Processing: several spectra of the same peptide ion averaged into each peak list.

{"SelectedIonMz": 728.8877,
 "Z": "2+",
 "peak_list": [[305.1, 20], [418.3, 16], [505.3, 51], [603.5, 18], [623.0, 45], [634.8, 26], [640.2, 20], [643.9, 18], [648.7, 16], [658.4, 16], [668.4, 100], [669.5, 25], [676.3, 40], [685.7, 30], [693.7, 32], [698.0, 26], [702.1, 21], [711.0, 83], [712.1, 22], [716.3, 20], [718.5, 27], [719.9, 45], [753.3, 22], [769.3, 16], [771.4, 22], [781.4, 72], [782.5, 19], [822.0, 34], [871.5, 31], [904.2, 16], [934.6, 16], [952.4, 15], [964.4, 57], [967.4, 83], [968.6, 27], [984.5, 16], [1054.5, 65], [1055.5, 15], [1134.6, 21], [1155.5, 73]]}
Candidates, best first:
1. TSITSWIYSIASK (prob. 99%)
PTMs: none; Formula: C67H105N15O21; Share of listed intensity explained: 55%; Backbone bonds with an ion: 9 of 12; Protein: Probable nucleolar pre-ribosomal-associated protein 2 (urb2, Q09804); Organism: Schizosaccharomyces pombe; Order not shown by the fragments: T1-S2, A11-K13
Assignments: y3 305.1, y4 418.3, y5 505.3, y11^2+ 634.8, y6 668.4, y6 13C 669.5, b6 676.3, precursor-H2O^2+ 719.9, b7-H2O 771.4, y7 781.4, y7 13C 782.5, b8 952.4, y8 967.4, y8 13C 968.6, y9 1054.5, y9 13C 1055.5, b10-H2O 1134.6, y10 1155.5

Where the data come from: Sample from Schizosaccharomyces pombe. Fragment ions were generated by CID. Fragment tolerance: 0.5 m/z.